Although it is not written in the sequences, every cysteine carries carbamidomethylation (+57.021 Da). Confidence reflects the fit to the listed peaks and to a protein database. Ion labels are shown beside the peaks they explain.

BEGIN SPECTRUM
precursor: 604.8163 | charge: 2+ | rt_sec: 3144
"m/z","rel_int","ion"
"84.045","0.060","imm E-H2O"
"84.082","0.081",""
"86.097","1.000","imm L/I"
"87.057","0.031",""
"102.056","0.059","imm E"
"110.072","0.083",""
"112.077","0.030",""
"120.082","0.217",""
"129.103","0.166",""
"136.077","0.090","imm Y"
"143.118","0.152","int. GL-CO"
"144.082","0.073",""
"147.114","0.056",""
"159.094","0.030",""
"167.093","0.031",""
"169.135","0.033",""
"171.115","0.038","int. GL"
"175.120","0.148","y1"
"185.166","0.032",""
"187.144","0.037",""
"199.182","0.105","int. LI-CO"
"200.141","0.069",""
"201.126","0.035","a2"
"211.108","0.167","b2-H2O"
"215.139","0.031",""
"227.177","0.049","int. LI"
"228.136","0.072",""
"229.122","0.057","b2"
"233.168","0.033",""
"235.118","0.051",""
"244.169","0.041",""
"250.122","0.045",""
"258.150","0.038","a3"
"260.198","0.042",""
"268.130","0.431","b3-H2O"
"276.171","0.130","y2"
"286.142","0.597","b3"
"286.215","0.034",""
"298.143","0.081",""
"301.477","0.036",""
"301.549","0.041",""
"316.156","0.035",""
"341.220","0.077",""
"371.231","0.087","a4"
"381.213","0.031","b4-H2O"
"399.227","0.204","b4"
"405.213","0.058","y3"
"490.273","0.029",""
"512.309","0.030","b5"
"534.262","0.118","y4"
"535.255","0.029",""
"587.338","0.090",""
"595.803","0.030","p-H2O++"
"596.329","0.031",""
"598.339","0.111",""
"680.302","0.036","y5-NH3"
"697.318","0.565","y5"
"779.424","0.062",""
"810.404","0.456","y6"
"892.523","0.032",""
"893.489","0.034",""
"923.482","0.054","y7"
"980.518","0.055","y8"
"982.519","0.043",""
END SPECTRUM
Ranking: {"[+27.9949]-ISGLIYEETR": 0.90}
Mods: formylation on the N-terminus
Explained intensity: 70%
Bond coverage: 8 of 9
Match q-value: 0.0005
Protein: Histone H4 (H4C1, P62805)
Order not fixed by the main ion series: I1-S2

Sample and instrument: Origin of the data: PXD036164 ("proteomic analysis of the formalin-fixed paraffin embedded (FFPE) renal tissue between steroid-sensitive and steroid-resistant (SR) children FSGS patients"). The sample derives from Homo sapiens. Experimental condition: material: kidney biopsy, formalin-fixed paraffin-embedded; clinical group: focal segmental glomerulosclerosis (children). Enzyme used for proteolysis: trypsin. Acquisition: HCD on Q Exactive HF.